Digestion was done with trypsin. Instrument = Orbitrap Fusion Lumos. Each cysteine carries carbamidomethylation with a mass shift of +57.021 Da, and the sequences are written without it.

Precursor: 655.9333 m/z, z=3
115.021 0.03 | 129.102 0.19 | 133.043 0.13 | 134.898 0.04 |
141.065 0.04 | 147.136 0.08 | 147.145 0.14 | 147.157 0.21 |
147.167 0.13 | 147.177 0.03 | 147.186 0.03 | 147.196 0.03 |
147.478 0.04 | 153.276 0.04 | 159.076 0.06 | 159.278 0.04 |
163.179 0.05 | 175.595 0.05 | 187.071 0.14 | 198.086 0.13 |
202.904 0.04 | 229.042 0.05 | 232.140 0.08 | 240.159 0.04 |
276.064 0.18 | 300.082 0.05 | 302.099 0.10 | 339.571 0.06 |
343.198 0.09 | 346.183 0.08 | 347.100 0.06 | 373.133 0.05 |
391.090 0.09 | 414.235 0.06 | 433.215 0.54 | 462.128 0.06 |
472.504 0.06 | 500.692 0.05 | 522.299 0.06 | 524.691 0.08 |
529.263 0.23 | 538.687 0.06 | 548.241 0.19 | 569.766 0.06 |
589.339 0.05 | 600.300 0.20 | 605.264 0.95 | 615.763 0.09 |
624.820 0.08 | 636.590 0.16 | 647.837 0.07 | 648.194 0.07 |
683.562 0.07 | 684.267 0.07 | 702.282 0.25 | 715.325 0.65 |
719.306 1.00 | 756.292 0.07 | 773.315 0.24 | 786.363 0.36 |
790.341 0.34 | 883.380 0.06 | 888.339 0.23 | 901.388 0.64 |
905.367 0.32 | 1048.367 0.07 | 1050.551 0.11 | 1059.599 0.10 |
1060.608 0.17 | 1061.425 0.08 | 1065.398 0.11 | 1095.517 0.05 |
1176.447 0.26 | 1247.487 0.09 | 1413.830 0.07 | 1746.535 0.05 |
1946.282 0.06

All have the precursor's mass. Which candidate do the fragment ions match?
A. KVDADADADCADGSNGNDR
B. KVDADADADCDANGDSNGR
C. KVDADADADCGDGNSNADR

Answer: B

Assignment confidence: 0.99
Peak annotations: 133.04 is Imm-C(cam), 159.08 is int(DA-CO), 187.07 is int(DA), 232.14 is y2, 276.06 is int(DC), 302.10 is int(DAD), 343.20 is b3, 346.18 is y3, 347.10 is int(ADC), 373.13 is int(DADA), 391.09 is int(DCD), 414.24 is b4, 433.22 is y4, 462.13 is int(DADC), 524.69 is y10-NH3²⁺, 529.26 is b5, 548.24 is y5, 600.30 is b6, 605.26 is y6, 702.28 is y7-NH3, 715.33 is b7, 719.31 is y7, 773.32 is y8-NH3, 786.36 is b8, 790.34 is y8, 883.38 is b9-H2O, 888.34 is y9-NH3, 901.39 is b9, 905.37 is y9, 1048.37 is y10-NH3, 1061.43 is b10, 1065.40 is y10, 1176.45 is b11, 1247.49 is b12